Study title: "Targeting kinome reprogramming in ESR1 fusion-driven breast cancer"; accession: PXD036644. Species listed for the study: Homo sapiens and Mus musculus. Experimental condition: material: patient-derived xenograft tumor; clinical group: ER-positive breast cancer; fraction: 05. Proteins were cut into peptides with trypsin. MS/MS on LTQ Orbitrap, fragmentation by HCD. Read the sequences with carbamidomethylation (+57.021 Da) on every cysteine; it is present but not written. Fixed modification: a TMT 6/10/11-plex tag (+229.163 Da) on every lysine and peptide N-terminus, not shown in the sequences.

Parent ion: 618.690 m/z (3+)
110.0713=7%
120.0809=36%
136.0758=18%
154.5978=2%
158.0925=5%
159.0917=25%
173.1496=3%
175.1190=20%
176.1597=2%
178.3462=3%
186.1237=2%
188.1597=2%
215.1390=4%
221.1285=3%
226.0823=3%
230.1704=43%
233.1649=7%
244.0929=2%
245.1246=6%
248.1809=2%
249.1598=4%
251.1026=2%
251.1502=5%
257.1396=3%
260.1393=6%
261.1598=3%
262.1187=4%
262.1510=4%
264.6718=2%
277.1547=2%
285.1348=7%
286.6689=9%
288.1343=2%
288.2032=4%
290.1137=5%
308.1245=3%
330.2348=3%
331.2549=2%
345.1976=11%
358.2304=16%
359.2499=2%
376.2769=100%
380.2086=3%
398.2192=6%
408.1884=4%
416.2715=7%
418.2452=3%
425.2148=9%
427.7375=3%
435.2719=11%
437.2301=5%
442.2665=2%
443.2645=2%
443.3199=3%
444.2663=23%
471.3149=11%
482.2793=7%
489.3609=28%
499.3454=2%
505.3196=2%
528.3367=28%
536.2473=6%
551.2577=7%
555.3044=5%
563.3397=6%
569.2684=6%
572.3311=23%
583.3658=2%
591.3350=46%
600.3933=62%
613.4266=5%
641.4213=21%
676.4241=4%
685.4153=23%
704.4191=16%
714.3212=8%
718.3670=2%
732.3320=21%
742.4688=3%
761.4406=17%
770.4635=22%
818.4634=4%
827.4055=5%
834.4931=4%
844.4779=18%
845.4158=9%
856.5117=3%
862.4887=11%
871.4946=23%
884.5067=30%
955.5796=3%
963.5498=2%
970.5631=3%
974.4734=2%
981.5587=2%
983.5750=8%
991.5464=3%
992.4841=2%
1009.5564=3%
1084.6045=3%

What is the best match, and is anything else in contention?
QIGLENVWLHFIR
Confidence: 0.99

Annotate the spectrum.
y1 175.1190 | y2 288.2032 | y3 435.2719 | y4 572.3311 | y4++ 286.6689 | y5 685.4153 | y6 871.4946 | y7 970.5631 | y8 1084.6045 | b1 358.2304 | b2 471.3149 | b3 528.3367 | b4 641.4213 | b5 770.4635 | b6 884.5067 | b7 983.5750 | y1-NH3 158.0925 | y3-NH3 418.2452 | y4-NH3 555.3044 | y6-NH3++ 427.7375 | a1 330.2348 | a2 443.3199 | a4 613.4266 | a5 742.4688 | a6 856.5117 | a7 955.5796 | internal LHF 398.2192 | internal WLH 437.2301 | immonium H 110.0713 | immonium F 120.0809 | immonium W 159.0917 | tag ion 230.1704

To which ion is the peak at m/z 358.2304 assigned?
m/z 358.2304 represents b1, namely the first residue (Q), charge 1+.